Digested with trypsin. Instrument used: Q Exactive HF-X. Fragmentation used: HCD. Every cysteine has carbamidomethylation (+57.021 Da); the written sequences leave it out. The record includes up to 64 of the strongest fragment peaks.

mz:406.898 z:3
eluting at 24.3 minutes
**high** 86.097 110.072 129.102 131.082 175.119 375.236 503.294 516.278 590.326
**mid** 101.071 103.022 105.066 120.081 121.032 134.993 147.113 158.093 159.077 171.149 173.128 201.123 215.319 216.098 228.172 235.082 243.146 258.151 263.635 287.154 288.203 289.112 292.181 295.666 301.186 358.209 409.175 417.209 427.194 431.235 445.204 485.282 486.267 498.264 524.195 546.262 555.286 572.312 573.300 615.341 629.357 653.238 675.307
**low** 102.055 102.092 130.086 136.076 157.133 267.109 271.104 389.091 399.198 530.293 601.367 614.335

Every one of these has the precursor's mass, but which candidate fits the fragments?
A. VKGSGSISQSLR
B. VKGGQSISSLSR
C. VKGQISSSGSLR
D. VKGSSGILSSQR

A

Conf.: 98%
Assigned peaks: 86.10 (imm L/I), 101.07 (imm Q), 158.09 (y1-NH3), 173.13 (internal-SI-CO), 175.12 (y1), 201.12 (internal-SI), 216.10 (internal-SQ), 228.17 (b2), 243.15 (y4-H2O 2+), 287.15 (y5-NH3 2+), 288.20 (y2), 289.11 (internal-GSGS), 295.67 (y5 2+), 358.21 (y3-NH3), 375.24 (y3), 485.28 (y4-H2O), 486.27 (y4-NH3), 498.26 (b6-H2O), 503.29 (y4), 516.28 (b6), 572.31 (y5-H2O), 573.30 (y5-NH3), 590.33 (y5), 601.37 (a7), 629.36 (b7)